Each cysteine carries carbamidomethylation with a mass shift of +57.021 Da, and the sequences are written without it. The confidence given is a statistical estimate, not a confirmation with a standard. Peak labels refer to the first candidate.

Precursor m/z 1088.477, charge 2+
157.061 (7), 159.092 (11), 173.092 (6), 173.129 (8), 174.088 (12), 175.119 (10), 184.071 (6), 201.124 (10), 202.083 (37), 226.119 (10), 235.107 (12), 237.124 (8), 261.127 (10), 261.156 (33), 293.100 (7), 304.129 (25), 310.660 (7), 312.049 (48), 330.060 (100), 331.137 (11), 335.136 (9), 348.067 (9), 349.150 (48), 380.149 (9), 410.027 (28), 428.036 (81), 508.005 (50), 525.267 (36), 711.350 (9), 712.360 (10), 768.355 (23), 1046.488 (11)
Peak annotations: y2 261.156, y4 525.267, y5 711.350, b2 202.083, b3 349.150, b2-H2O 184.071, b3-H2O 331.137, a2 174.088, int(NYG) 335.136, W immonium 159.092
Proposed peptide: NSFSANDFTFNYGWTYNK
Match confidence: 0.90
Also possible: none in contention
Share of listed intensity explained: 30% | Cleavages seen: 5 of 17 | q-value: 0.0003 | Source protein: Outer membrane protein assembly factor BamA (bamA, A6T4X9) | Taxon: Klebsiella pneumoniae | Observed mass: 2174.939 Da

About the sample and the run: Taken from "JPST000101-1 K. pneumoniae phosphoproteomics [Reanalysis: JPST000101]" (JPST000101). The material is from Klebsiella pneumoniae. Sample conditions: extract: phosphopeptide enrichment. The sample was digested using trypsin. Measured on TripleTOF 5600.